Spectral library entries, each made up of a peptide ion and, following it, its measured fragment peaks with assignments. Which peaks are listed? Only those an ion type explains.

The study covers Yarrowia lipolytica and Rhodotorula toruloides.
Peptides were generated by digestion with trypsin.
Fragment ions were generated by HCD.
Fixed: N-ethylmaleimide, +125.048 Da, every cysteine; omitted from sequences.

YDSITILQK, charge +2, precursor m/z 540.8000
(129.101 39) <y1-18>
(130.085 34) <y1-17>
(136.075 771) <immonium Y>
(147.112 95) <y1>
(173.127 89) <internal SI-28>
(201.123 31) <internal SI>
(215.138 33) <internal IT>
(242.149 45) <internal LQ>
(251.102 378) <a2>
(257.160 36) <y2-18>
(258.144 67) <y2-17>
(275.170 105) <y2>
(279.096 512) <b2>
(348.118 141) <b3-18>
(366.129 188) <b3>
(388.255 180) <y3>
(392.749 110) <y7-18(2+)>
(415.256 31) <internal SITI>
(461.202 47) <b4-18>
(501.339 111) <y4>
(531.793 67) <precursor-18(2+)>
(532.286 36) <precursor-17(2+)>
(562.248 33) <b5-18>
(602.387 646) <y5>
(715.472 157) <y6>
(784.494 38) <y7-18>
(802.502 1000) <y7>
(899.516 89) <y8-18>
(917.529 500) <y8>
ID confidence: 99%

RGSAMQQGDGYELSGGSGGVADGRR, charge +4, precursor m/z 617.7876
(136.075 202) <immonium Y>
(175.118 82) <y1>
(372.197 313) <b4>
(388.240 219) <y3>
(475.244 94) <a5>
(494.747 452) <y11(2+)>
(503.238 439) <b5>
(538.265 1000) <y12(2+)>
(567.244 73) <b11-18(2+)>
(594.807 827) <y13(2+)>
(631.298 376) <b6>
(659.328 879) <y14(2+)>
(740.852 173) <y15(2+)>
(759.358 113) <b7>
(769.369 571) <y16(2+)>
(826.881 325) <y17(2+)>
(846.393 93) <y18-18(2+)>
(855.393 686) <y18(2+)>
(910.909 144) <y19-17(2+)>
(919.422 235) <y19(2+)>
(988.427 311) <b10>
(1280.517 103) <b12>
ID confidence: 99%

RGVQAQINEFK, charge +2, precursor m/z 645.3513
(120.080 212) <immonium F>
(129.101 175) <y1-18>
(130.086 91) <y1-17>
(147.112 226) <y1>
(244.092 73) <internal NE>
(276.169 62) <y2-18>
(294.181 466) <y2>
(357.180 50) <internal INE>
(405.214 48) <y3-18>
(434.241 55) <b8(2+)>
(441.254 74) <b4>
(498.766 255) <b9(2+)>
(512.295 90) <b5>
(537.267 129) <y4>
(636.347 122) <precursor-18(2+)>
(636.839 459) <precursor-17(2+)>
(640.353 240) <b6>
(650.345 57) <y5>
(725.445 132) <a7>
(753.439 270) <b7>
(867.483 222) <b8>
(968.528 198) <a9>
(996.525 1000) <b9>
(1115.591 110) <y10-18>
(1143.594 323) <b10>
ID confidence: 99%

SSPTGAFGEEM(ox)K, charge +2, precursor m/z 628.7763
(129.102 35) <y1-18>
(147.076 63) <a2>
(147.112 34) <y1>
(175.071 65) <b2>
(244.130 41) <a3>
(286.141 41) <internal SPT>
(294.150 55) <y2>
(509.745 99) <y10-64(2+)>
(532.739 94) <y10-18(2+)>
(541.746 1000) <y10(2+)>
(609.257 107) <y5>
(756.321 182) <y6>
(820.386 59) <y8-64>
(827.360 66) <y7>
(884.381 217) <y8>
(985.429 183) <y9>
(1082.489 124) <y10>
ID confidence: 99%

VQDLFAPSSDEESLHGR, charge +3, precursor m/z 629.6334
(120.080 93) <immonium F>
(201.123 38) <internal SL>
(211.106 76) <b2-17>
(228.133 200) <b2>
(229.116 76) <internal DL>
(232.139 50) <y2>
(233.164 24) <internal LF-28>
(244.091 67) <internal QD>
(251.148 20) <internal LH>
(261.159 31) <internal LF>
(326.132 27) <b3-17>
(343.160 196) <b3>
(357.176 20) <internal QDL>
(369.199 81) <y3>
(376.186 173) <internal DLF>
(387.150 31) <internal PSSD>
(414.205 24) <y7(2+)>
(428.250 127) <a4>
(447.223 56) <internal DLFA>
(456.243 62) <b4>
(515.229 33) <y9(2+)>
(558.746 34) <y10(2+)>
(569.313 63) <y5>
(598.270 54) <y11-18(2+)>
(607.275 1000) <y11(2+)>
(642.795 385) <y12(2+)>
(698.361 41) <y6>
(716.329 130) <y13(2+)>
(772.877 35) <y14(2+)>
(827.399 70) <y7>
(830.385 133) <y15(2+)>
(885.902 41) <y16-17(2+)>
(942.422 78) <y8>
(1029.459 93) <y9>
(1116.492 128) <y10>
(1213.544 508) <y11>
(1284.583 76) <y12>
ID confidence: 99%